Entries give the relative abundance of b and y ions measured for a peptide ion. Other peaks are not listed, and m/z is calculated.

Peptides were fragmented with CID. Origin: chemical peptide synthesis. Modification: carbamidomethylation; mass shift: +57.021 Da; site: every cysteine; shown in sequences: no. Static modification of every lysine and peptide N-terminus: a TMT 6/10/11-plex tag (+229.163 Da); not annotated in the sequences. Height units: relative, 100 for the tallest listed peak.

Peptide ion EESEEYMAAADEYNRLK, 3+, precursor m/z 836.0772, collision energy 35
359.213 18 b1
376.276 35 y1
380.256 2 y4^2
461.787 30 y5^2
488.255 26 b2
489.360 35 y2
526.309 100 y6^2
575.287 14 b3
583.822 7 y7^2
619.341 11 y8^2
645.461 4 y3
654.859 18 y9^2
690.378 21 y10^2
704.330 42 b4
755.898 18 y11^2
759.504 7 y4
837.430 2 y12^2
901.951 33 y13^2
922.567 11 y5
966.472 14 y14^2
996.436 70 b6
1009.436 74 b15^2
1051.610 26 y6
1065.978 28 b16^2
1074.510 51 y16^2
1127.476 25 b7
1166.637 54 y7
1198.514 26 b8
1237.674 18 y8
1269.551 19 b9
1308.711 16 y9
1340.588 9 b10
1379.748 12 y10
1455.615 47 b11
1510.789 5 y11
1584.657 7 b12
1673.852 2 y12
1861.764 2 b14

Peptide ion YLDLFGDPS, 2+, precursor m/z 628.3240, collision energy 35
203.103 32 y2
318.130 2 y3
375.151 5 y4
506.318 1 b2
522.219 6 y5
621.345 2 b3
734.429 9 b4
881.497 16 b5
938.518 5 b6
1053.545 100 b7

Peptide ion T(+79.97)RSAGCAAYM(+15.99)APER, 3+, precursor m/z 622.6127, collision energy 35
175.119 4 y1
284.146 11 b2^2
310.147 1 y5^2
327.662 8 b3^2
363.181 13 b4^2
391.692 22 b5^2
401.214 24 y3
411.184 8 b1
427.197 4 y7^2
462.716 20 y8^2
471.707 23 b6^2
472.251 58 y4
507.225 58 b7^2
542.731 100 y9^2
567.285 5 b2
571.242 18 y10^2
606.760 15 y11^2
650.276 2 y12^2
654.317 2 b3
697.793 42 b10^2
725.354 5 b4
728.327 39 y13^2
733.312 41 b11^2
782.350 71 y6
846.360 40 b13^2
853.387 42 y7
924.424 22 y8
942.407 2 b6
1084.455 13 y9
1141.476 12 y10
1212.514 7 y11
1247.544 1 b9
1299.546 5 y12

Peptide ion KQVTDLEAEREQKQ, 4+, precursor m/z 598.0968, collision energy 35
294.218 6 b1^2
358.247 18 b2^2
407.781 14 b3^2
458.305 6 b4^2
459.272 24 y5^2
504.334 8 y2
515.818 100 b5^2
523.793 2 y6^2
543.651 10 b10^3
559.312 29 y7^2
572.361 10 b6^2
587.428 31 b1
623.833 6 y8^2
629.351 4 b12^3
632.393 6 y3
636.882 57 b7^2
672.400 27 b8^2
680.375 75 y9^2
715.487 4 b2
736.922 27 b9^2
737.889 14 y10^2
761.435 8 y4
788.412 31 y11^2
837.947 10 y12^2
901.976 4 y13^2
943.523 2 b12^2
1030.630 4 b5

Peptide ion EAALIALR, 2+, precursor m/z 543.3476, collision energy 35
175.119 23 y1
288.203 3 y2
359.213 33 b1
430.250 14 b2
472.324 7 y4
501.287 20 b3
585.408 9 y5
614.371 68 b4
656.445 16 y6
727.482 100 y7
798.492 84 b6
911.576 28 b7

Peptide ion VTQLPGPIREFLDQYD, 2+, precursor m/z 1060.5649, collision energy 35
329.239 4 b1
430.286 3 b2
540.194 3 y4
558.345 15 b3
596.374 3 b9^2
648.317 1 y10^2
653.278 2 y5
660.896 2 b10^2
671.429 16 b4
725.354 3 y12^2
734.430 6 b11^2
768.482 4 b5
790.972 6 b12^2
800.346 5 y6
825.503 5 b6
845.925 1 y14^2
848.485 100 b13^2
896.449 7 y15^2
912.514 14 b14^2
922.556 3 b7
929.389 11 y7
994.046 67 b15^2
1035.640 4 b8
1085.490 2 y8
1191.741 1 b9
1198.574 2 y9
1295.627 1 y10
1320.784 1 b10
1352.648 2 y11
1449.701 30 y12
1467.852 2 b11
1562.785 4 y13
1580.936 2 b12
1690.844 1 y14
1695.963 3 b13
1791.891 8 y15

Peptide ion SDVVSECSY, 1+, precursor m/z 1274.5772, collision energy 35
432.229 98 b2
531.298 71 b3
630.366 100 b4
645.218 1 y5
717.398 37 b5
744.287 1 y6
843.355 1 y7
846.441 69 b6
958.382 1 y8
1006.471 37 b7
1093.503 24 b8

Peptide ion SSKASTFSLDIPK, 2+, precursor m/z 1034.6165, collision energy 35
376.276 20 y1
473.328 63 y2
524.816 1 y7^2
586.413 45 y3
627.858 2 b8^2
684.400 1 b9^2
701.440 5 y4
741.914 31 b10^2
761.492 5 b3
798.456 9 b11^2
814.524 3 y5
832.529 7 b4
846.982 3 b12^2
876.519 4 y12^2
901.556 5 y6
919.561 3 b5
1020.609 3 b6
1048.624 1 y7
1149.672 3 y8
1167.677 6 b7
1236.704 5 y9
1254.709 5 b8
1307.741 4 y10
1367.793 6 b9
1482.820 100 b10
1595.905 48 b11

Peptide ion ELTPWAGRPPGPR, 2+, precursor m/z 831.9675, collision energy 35
329.193 4 y3
359.213 42 b1
426.246 4 y4
472.297 46 b2
523.299 100 y5
545.799 17 y10^2
570.822 8 b8^2
573.345 96 b3
596.323 8 y11^2
619.348 4 b9^2
652.865 96 y12^2
667.875 4 b10^2
670.397 4 b4
679.400 4 y6
696.385 4 b11^2
736.421 12 y7
744.912 25 b12^2
807.458 8 y8
856.477 17 b5
927.514 21 b6
984.535 8 b7
993.538 4 y9
1090.590 50 y10
1140.636 75 b8
1191.638 8 y11
1304.722 12 y12
1488.816 12 b12

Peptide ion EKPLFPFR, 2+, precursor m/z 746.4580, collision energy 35
359.213 18 b1
419.240 17 y3
463.807 7 b4^2
537.342 41 b5^2
566.309 14 y4
567.355 100 y7^2
585.868 8 b6^2
659.402 24 b7^2
679.393 4 y5
716.471 78 b2
776.445 38 y6
813.523 2 b3
926.608 18 b4
1073.676 46 b5
1133.703 21 y7
1317.797 26 b7

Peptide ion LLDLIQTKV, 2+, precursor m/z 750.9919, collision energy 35
343.254 19 b1
456.338 13 b2
475.344 11 y2
571.365 100 b3
576.392 19 y3
684.449 33 b4
692.452 33 b8^2
704.450 28 y4
797.533 25 b5
817.534 23 y5
925.592 15 b6
930.619 76 y6
1026.640 6 b7
1045.646 24 y7
1158.729 23 y8

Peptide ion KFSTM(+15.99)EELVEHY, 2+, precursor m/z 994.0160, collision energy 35
319.140 6 y2
448.183 6 y3
533.232 3 y8^2
547.251 5 y4
587.428 8 b1
599.831 2 b6^2
660.335 5 y5
664.352 11 b7^2
700.806 6 y11^2
720.894 18 b8^2
734.497 3 b2
770.428 17 b9^2
789.378 6 y6
821.529 8 b3
834.950 45 b10^2
903.479 100 b11^2
918.420 12 y7
922.576 3 b4
1065.456 5 y8
1069.612 9 b5
1198.654 5 b6
1327.697 5 b7
1400.604 3 y11
1440.781 8 b8
1539.849 12 b9
1668.892 14 b10